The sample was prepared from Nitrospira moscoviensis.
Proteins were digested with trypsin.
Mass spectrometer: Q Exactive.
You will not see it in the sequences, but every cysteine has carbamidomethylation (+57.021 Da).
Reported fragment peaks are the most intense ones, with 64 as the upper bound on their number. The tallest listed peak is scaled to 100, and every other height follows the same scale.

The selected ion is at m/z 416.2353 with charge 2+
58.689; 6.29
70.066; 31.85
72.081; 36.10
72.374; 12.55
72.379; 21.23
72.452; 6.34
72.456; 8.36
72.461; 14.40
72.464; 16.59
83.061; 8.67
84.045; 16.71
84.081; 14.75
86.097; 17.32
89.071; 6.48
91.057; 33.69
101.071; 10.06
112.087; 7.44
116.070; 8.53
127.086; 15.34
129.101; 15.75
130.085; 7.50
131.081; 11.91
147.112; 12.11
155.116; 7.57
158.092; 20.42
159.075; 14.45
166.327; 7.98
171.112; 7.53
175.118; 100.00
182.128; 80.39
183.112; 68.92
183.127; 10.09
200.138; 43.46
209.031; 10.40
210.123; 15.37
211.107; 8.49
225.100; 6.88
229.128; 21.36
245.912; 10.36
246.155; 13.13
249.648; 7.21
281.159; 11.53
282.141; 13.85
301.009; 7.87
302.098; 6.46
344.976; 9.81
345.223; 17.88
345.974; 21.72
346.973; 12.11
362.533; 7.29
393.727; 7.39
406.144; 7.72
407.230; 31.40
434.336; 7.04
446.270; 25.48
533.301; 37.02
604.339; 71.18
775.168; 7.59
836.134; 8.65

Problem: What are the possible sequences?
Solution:
* QVASTVAR (prob. 0.99)

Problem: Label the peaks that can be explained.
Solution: 175.118 (y1+); 604.339 (y6+); 200.138 (a2+); 533.301 (y5+); 72.081 (V immonium); 407.230 (prec-H2O++); 446.270 (y4+); 229.128 (y2-NH3+); 158.092 (y1-NH3+); 345.223 (y3+); 84.045 (Q-NH3 immonium); 210.123 (b2-H2O+); 159.075 (internal AS); 282.141 (b3-NH3+); 246.155 (y2+); 131.081 (internal AS-CO); 281.159 (b3-H2O+); 101.071 (a1+); 211.107 (b2-NH3+); 171.112 (internal VA); 112.087 (R-NH3 immonium)